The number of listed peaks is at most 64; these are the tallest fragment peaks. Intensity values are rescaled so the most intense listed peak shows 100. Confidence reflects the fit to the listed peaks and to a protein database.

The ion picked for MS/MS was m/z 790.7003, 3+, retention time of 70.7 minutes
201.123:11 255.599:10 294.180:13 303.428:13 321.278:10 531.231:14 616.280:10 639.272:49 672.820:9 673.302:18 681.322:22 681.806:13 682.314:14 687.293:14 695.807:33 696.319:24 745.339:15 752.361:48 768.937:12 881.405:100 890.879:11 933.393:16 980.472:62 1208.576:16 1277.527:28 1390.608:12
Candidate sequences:
1) MKFHEMEQTDLVEATNTSMK [very likely]
Modified residues: none; Monoisotopic mass: 2369.0702 Da; Precursor mass error: +3.8 ppm; Explained intensity: 75%; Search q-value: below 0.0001; Source protein: P-type calcium transport ATPase (BATR1942_05620, A0ABN3ZBE9); Location: 1-20; Precursor neutral mass: 2369.079 Da; Order taken from the database: M1-E5, M6-E7, T15-K20
Assigned peaks:
* 531.231 = b8++
* 639.272 = b10++
* 673.302 = b5
* 681.322 = y6
* 687.293 = b11-NH3++
* 695.807 = b11++
* 745.339 = b12++
* 752.361 = y7
* 881.405 = y8
* 933.393 = b7
* 980.472 = y9
* 1208.576 = y11
* 1277.527 = b10
* 1390.608 = b11

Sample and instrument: Sample source (organism): Bacillus atrophaeus ATCC 9372. Proteins were cut into peptides with trypsin. Run on Q Exactive HF.